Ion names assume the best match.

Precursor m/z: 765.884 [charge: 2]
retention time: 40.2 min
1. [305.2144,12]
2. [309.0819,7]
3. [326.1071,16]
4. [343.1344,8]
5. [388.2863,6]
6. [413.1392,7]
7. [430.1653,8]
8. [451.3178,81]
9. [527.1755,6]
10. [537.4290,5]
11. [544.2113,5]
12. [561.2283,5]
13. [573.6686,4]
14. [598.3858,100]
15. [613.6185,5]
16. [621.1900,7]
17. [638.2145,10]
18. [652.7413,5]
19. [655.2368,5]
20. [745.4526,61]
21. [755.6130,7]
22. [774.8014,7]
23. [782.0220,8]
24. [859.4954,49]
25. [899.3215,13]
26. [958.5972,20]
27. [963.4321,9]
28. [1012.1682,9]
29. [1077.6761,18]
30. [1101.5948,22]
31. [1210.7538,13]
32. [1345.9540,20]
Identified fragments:
305.2144	cleaved tag
326.1071	b3-NH3
343.1344	b3
413.1392	b4-NH3
430.1653	b4
451.3178	y1
544.2113	b5
598.3858	y2
655.2368	b6-NH3
745.4526	y3
859.4954	y4
1101.5948	y6
Rank 1: NNNSNQNFFK[+304.2071]
Assignment confidence: 99%
Molecular formula: C60[13C]7H100N18[15N]2O21
Theoretical neutral mass: 1529.7547 Da
Bonds covered: 7 of 9
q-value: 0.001

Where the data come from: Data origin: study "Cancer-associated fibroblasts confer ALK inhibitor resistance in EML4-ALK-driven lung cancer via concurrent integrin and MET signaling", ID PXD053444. Source species: Homo sapiens. The study asks how cancer-associated fibroblasts make EML4-ALK-driven non-small cell lung cancer cells resistant to ALK kinase inhibitors. Cell-type-specific labelling with amino acid precursors (CTAP) was combined with TMTpro 16-plex expression proteomics to compare cancer cells in monoculture and in coculture with fibroblasts, treated with vehicle (DMSO) or an ALK inhibitor, with 4 replicates each. All runs here are high-pH fractions of one multiplexed pool. Recorded for this sample: run type: fraction series; extract: whole proteome (no phospho-enrichment); tmt channels: vehicle (DMSO) or ALK inhibitor (AL1), monoculture or coculture with fibroblasts, 4 replicates each; fraction: 12. Cleavage enzyme: trypsin. Acquisition instrument: Q Exactive.